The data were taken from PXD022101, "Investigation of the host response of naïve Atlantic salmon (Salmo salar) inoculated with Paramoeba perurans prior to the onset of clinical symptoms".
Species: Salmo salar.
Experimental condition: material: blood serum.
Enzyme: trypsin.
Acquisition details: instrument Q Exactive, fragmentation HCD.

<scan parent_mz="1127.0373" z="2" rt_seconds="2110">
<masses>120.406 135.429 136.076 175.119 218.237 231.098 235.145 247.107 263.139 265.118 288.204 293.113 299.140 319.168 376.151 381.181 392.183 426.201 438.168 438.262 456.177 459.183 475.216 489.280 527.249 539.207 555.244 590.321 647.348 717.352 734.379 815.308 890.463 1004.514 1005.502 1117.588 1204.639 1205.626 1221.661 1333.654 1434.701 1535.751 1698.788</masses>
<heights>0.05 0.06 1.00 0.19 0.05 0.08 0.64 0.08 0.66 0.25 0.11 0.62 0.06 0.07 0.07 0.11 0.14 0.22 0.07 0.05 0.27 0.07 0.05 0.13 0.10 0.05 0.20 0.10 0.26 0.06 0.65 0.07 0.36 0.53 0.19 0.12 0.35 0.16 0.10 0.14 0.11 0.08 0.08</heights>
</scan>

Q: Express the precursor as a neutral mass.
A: 2252.060 Da, calculated as (m/z − 1.00728) × 2.

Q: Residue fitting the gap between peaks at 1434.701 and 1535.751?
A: The residue matching the gap of 101.050 is threonine (T), residue mass 101.048.

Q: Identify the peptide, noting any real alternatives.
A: YVYEYTTESINGVSGTSNLR (high, 99%)

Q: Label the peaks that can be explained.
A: 136.08 immonium Y, 263.14 b2, 734.38 y7, 235.15 a2, 293.11 YE internal, 1004.51 y10, 890.46 y9, 1204.64 y12, 456.18 YEY internal, 647.35 y6, 265.12 YT internal, 426.20 b3, 555.24 b4, 175.12 y1, 1333.65 y13, 392.18 VYE internal, 489.28 y4, 1117.59 y11, 288.20 y2, 1434.70 y14, 527.25 a4, 590.32 y5, 247.11 YT-H2O internal, 1535.75 y15, 231.10 TE internal, 438.17 YEY-H2O internal, 717.35 y7-NH3

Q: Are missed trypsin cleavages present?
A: No site was missed.

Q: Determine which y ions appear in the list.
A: y1, y2, y4, y5, y6, y7, y9, y10, y11, y12, y13, y14 and y15.

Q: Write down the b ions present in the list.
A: b2, b3 and b4.

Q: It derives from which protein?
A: Apolipoprotein B-100 (apoba, A0A1S3SQ44), residues 44 to 63.